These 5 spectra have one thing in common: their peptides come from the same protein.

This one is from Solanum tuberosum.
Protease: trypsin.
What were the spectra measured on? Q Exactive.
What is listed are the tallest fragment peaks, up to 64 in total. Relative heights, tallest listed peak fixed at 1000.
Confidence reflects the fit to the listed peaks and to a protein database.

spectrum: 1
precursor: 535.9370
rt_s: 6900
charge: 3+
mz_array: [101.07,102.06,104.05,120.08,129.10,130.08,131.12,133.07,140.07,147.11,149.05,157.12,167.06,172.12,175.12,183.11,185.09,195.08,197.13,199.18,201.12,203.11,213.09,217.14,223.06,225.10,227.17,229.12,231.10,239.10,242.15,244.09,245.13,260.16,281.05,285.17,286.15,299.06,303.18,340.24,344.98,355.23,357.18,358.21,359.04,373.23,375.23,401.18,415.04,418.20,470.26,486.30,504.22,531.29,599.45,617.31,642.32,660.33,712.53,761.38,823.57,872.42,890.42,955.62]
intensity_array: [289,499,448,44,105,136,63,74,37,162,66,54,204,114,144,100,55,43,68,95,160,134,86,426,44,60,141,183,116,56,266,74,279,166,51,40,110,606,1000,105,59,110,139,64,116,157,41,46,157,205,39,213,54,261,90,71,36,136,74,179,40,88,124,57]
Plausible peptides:
- MLIQMVETELDQR, very strong, 99%
Peak assignments:
- y1 +R, 175.12
- y2 +Q, 303.18
- y3 +D, 418.20
- y4 +L, 531.29
- y5 +E, 660.33
- y6 +T, 761.38
- y7 +E, 890.42
- b2 +ML, 245.13
- b5 +IQM, 617.31
- y2-H2O, 285.17
- y2-NH3, 286.15
- y3-NH3, 401.18
- y5-H2O, 642.32
- y7-H2O, 872.42
- a2, 217.14
- immonium M, 104.05
Probable second peptide in the scan: LDQLLLLLK, charge 2, m/z 534.85; its peaks: b2 229.12, b4 470.26, y5 599.45, y6 712.53, y8 955.62

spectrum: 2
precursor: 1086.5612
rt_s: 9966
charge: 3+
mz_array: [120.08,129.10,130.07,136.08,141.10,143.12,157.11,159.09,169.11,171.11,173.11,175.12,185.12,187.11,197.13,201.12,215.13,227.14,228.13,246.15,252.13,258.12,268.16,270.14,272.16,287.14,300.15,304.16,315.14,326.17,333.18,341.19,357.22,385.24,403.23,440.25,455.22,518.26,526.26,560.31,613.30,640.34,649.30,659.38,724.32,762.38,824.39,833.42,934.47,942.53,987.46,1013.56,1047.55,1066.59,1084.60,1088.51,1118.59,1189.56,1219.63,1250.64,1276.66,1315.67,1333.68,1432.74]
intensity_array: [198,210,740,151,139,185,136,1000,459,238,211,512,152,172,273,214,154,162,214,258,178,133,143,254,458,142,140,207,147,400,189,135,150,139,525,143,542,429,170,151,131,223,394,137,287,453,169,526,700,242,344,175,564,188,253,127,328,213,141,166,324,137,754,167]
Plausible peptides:
- TGLISSVGNLAAPVEEWTVGGTALTALMDVER, very strong, 99%
Peak assignments:
- y1 +R, 175.12
- y2 +E, 304.16
- y3 +V, 403.23
- y4 +D, 518.26
- y5 +M, 649.30
- y6 +L, 762.38
- y7 +A, 833.42
- y8 +T, 934.47
- y9 +L, 1047.55
- y10 +A, 1118.59
- y11 +T, 1219.63
- y12 +G, 1276.66
- y13 +G, 1333.68
- y14 +V, 1432.74
- b3 +TGL, 272.16
- b4 +I, 385.24
- b10, 942.53
- b11 +A, 1013.56
- b12 +A, 1084.60
- y13-H2O, 1315.67
- b12-H2O, 1066.59
- internal-SV, 187.11
- internal-PV, 197.13
- internal-PVE, 326.17
- internal-PVEE, 455.22
- immonium W, 159.09

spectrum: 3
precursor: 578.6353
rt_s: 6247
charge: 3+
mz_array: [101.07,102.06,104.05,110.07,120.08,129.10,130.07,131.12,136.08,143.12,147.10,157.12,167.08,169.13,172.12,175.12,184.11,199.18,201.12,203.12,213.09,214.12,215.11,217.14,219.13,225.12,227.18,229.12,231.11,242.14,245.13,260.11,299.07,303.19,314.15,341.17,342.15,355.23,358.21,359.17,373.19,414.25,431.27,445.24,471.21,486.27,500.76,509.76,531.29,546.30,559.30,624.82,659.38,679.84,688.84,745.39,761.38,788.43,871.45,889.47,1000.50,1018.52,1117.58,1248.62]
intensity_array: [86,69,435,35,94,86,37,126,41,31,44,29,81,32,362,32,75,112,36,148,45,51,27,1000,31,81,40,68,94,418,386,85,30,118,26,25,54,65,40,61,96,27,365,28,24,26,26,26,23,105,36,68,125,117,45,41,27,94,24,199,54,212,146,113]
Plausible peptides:
- MLIQMVETELDQRK, very strong, 99%
Peak assignments:
- y3 +QRK, 431.27
- y4 +D, 546.30
- y5 +L, 659.38
- y6 +E, 788.43
- y7 +T, 889.47
- y7++, 445.24
- y8 +E, 1018.52
- y8++, 509.76
- y9 +V, 1117.58
- y9++, 559.30
- y10 +M, 1248.62
- y10++, 624.82
- y11++ +Q, 688.84
- y12++ +I, 745.39
- b2 +ML, 245.13
- b4 +IQ, 486.27
- y3-NH3, 414.25
- y8-H2O, 1000.50
- y8-H2O++, 500.76
- y11-H2O++, 679.84
- a2, 217.14
- internal-LI-CO, 199.18
- internal-VE-CO, 201.12
- internal-LI, 227.18
- internal-VE, 229.12
- internal-QMV, 359.17
- internal-IQM, 373.19
- immonium E, 102.06
- immonium M, 104.05

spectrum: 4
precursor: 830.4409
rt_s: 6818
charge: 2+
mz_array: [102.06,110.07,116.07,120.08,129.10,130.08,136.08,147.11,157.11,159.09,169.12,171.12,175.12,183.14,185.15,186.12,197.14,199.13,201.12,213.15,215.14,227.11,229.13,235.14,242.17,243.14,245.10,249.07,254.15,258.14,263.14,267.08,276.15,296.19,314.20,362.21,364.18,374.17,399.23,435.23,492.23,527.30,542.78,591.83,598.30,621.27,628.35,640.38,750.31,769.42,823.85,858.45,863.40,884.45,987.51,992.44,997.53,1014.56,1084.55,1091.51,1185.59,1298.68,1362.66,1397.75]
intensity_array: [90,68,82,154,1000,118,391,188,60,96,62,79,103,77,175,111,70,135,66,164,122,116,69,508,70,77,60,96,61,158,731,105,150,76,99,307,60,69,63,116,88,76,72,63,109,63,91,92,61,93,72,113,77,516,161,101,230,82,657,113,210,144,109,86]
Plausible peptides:
- YVVLTPEFIYPYR, very strong, 99%
Peak assignments:
- y1 +R, 175.12
- y3 +PY, 435.23
- y4 +Y, 598.30
- y6 +FI, 858.45
- y8 +PE, 1084.55
- y8++, 542.78
- y9 +T, 1185.59
- y10 +L, 1298.68
- y11 +V, 1397.75
- b2 +YV, 263.14
- b3 +V, 362.21
- y1-H2O, 157.11
- a2, 235.14
- internal-PEF, 374.17
- immonium F, 120.08
- immonium Y, 136.08

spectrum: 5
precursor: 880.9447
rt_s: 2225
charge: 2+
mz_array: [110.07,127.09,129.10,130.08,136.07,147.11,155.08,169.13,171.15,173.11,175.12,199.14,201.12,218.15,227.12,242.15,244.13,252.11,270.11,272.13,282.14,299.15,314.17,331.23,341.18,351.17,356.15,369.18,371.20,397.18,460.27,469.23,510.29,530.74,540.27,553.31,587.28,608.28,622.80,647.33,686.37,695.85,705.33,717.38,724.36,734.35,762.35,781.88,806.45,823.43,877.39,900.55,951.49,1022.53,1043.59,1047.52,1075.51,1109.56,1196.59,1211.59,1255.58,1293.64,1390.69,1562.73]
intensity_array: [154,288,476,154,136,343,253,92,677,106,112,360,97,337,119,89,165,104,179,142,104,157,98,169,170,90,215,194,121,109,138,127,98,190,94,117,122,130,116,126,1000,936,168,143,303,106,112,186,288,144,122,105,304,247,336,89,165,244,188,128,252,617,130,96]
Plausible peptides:
- VVDGPPSSAAGHPEEIAK, very strong, 99%
Peak assignments:
- y1 +K, 147.11
- y2 +A, 218.15
- y3 +I, 331.23
- y4 +E, 460.27
- y6 +PE, 686.37
- y7 +H, 823.43
- y9 +AG, 951.49
- y10 +A, 1022.53
- y11 +S, 1109.56
- y12 +S, 1196.59
- y13 +P, 1293.64
- y13++, 647.33
- y14 +P, 1390.69
- y14++, 695.85
- y15++ +G, 724.36
- y16 +D, 1562.73
- y16++, 781.88
- b2 +VV, 199.14
- b3 +D, 314.17
- b4 +G, 371.20
- b12, 1075.51
- y1-H2O, 129.10
- y2-NH3, 201.12
- a2, 171.15
- a12, 1047.52
- internal-VDG, 272.13
- internal-PPS, 282.14
- internal-VDGP, 369.18
- internal-PEEI, 469.23
- immonium H, 110.07

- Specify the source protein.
  Pyrophosphate--fructose 6-phosphate 1-phosphotransferase subunit beta (PFP-BETA, P21343).

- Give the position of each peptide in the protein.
  VVDGPPSSAAGHPEEIAK (54-71), YVVLTPEFIYPYR (147-159), MLIQMVETELDQR (411-423), MLIQMVETELDQRK (411-424), TGLISSVGNLAAPVEEWTVGGTALTALMDVER (473-504).

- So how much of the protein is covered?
  Residue count: 77 covered of 569 total (14%).